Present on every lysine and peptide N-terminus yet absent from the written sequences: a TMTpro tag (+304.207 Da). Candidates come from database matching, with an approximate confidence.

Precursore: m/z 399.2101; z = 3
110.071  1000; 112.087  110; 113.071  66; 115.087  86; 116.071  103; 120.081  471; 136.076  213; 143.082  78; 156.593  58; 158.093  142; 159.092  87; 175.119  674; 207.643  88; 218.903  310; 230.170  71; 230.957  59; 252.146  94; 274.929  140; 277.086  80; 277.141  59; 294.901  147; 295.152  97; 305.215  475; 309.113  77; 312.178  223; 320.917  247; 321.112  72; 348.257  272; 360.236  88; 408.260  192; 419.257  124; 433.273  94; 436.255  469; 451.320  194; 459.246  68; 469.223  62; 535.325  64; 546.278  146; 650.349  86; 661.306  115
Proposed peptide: MVDSFHR
Conf.: secure, 99%
Mods: only the fixed ones; Elemental formula: C46[13C]7H83N13[15N]2O14S; Calculated monoisotopic mass: 1194.6140 Da; Explained intensity: 60%; Bond coverage: 6 of 6; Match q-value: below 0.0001; Precursor neutral mass: 1194.608 Da; Residues whose order the peaks leave open: none
Identified fragments: 175.119 -> y1; 312.178 -> y2; 156.593 -> y2++; 459.246 -> y3; 546.278 -> y4; 661.306 -> y5; 436.255 -> b1; 535.325 -> b2; 650.349 -> b3; 158.093 -> y1-NH3; 295.152 -> y2-NH3; 408.260 -> a1; 110.071 -> imm(H); 112.087 -> imm(R-NH3); 120.081 -> imm(F); 305.215 -> tag ion

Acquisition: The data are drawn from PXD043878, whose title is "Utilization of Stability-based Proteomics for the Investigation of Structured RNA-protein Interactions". This one is from Homo sapiens. Recorded for this sample: strain: LNCaP; material: nuclear lysate. For digestion, trypsin was used. Measured on Orbitrap Exploris 480 (HCD).